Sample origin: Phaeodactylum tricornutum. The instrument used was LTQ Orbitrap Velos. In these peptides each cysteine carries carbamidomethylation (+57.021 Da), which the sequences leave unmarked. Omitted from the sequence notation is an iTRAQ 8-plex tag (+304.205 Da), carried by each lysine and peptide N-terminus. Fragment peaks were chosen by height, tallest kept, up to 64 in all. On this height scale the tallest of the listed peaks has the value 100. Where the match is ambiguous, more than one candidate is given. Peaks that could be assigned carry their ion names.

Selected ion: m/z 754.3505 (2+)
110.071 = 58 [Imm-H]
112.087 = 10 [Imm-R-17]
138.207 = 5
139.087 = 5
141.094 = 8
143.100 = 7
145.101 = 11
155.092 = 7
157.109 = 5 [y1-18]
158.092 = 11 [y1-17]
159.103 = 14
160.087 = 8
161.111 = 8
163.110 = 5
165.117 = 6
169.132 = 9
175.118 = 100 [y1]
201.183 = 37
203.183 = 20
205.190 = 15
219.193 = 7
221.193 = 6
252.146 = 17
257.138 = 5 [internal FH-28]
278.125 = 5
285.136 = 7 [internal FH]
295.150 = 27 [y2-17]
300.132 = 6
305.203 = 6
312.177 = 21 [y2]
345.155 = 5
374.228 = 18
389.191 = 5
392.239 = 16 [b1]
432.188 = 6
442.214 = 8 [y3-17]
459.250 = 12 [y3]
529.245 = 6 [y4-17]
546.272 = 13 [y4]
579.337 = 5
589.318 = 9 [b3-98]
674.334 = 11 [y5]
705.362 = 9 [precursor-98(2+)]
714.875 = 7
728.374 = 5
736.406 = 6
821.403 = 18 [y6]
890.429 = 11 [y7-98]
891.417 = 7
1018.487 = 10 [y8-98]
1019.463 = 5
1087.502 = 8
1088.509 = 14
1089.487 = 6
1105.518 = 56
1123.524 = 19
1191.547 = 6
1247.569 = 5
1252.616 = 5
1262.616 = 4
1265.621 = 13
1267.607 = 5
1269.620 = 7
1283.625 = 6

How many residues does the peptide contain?
Residues: 9.

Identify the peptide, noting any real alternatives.
SQS[+79.9663]FQSFHR (probable); S[+79.9663]QSFQSFHR (outside chance)
The site of the modification is ambiguous.

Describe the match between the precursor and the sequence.
A theoretical m/z of 754.3534 puts the error at -3.9 ppm.

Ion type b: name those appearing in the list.
b1.